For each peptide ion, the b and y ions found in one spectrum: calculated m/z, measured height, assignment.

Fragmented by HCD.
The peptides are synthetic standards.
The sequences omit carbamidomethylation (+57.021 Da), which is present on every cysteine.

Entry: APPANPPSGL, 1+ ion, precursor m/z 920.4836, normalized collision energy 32
169.10	4	b2
266.15	6	b3
337.19	2	b4
373.21	9	y4
451.23	10	b5
470.26	100	y5
548.28	3	b6
584.30	4	y6
752.39	4	y8
849.45	9	y9

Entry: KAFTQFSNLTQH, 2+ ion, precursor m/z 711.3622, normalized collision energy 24
156.08	100	y1
200.14	10	b2
284.14	14	y2
347.21	11	b3
385.18	20	y3
448.26	6	b4
487.74	2	y8^2
498.27	5	y4
519.27	3	b9^2
538.26	2	y9^2
569.80	5	b10^2
576.31	10	b5
611.80	4	y10^2
612.31	8	y5
647.31	2	y11^2
699.34	20	y6
723.38	11	b6
810.41	6	b7
846.41	23	y7
924.46	7	b8
974.47	10	y8
1037.54	14	b9
1075.52	15	y9
1138.59	19	b10
1222.59	15	y10
1266.65	32	b11
1293.62	9	y11

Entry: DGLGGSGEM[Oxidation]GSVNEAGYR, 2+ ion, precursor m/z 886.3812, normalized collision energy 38
173.06	7	b2
175.12	32	y1
286.14	10	b3
338.18	11	y2
343.16	5	b4
395.20	41	y3
400.18	1	b5
466.24	66	y4
487.21	5	b6
544.24	1	b7
550.25	1	y10^2
595.28	27	y5
673.28	3	b8
709.33	61	y6
808.39	38	y7
895.43	30	y8
952.45	100	y9
1099.48	14	y10
1228.53	3	y11
1285.55	5	y12
1486.62	1	y15

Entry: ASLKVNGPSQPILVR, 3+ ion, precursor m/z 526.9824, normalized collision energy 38
159.08	8	b2
175.12	20	y1
274.19	5	y2
299.21	10	y5^2
387.27	19	y3
400.26	2	b4
499.32	5	b5
500.36	14	y4
597.41	100	y5
613.37	2	b6
670.39	13	b7
725.47	5	y6
812.50	6	y7
854.47	1	b9
909.55	1	y8
966.57	2	y9

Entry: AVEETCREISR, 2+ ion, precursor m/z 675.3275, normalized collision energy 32
171.11	65	b2
175.12	77	y1
262.15	28	y2
300.16	21	b3
330.69	5	y5^2
375.24	52	y3
410.71	7	y6^2
429.20	5	b4
461.23	66	y7^2
488.21	3	b8^2
504.28	25	y4
525.75	100	y8^2
590.27	24	y9^2
639.81	12	y10^2
820.41	3	y6
846.38	13	b7
975.42	40	b8
1088.50	19	b9
1175.54	36	b10
1179.54	4	y9

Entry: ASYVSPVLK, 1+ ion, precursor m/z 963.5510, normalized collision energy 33
147.11	4	y1
159.08	2	b2
260.20	40	y2
322.14	21	b3
359.27	3	y3
421.21	14	b4
456.32	100	y4
508.24	13	b5
543.35	40	y5
605.29	10	b6
642.42	9	y6
704.36	9	b7
805.48	4	y7
817.45	3	b8

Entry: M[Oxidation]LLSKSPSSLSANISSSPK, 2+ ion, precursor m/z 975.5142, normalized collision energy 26
244.17	18	y2
261.13	27	b2
374.21	36	b3
461.24	18	b4
505.26	9	y5
589.34	18	b5
676.37	45	b6
745.40	9	y15^2
788.91	18	y16^2
845.45	18	y17^2
890.46	18	y9
1274.66	100	y13
1361.69	73	y14
1489.79	9	y15
1576.82	27	y16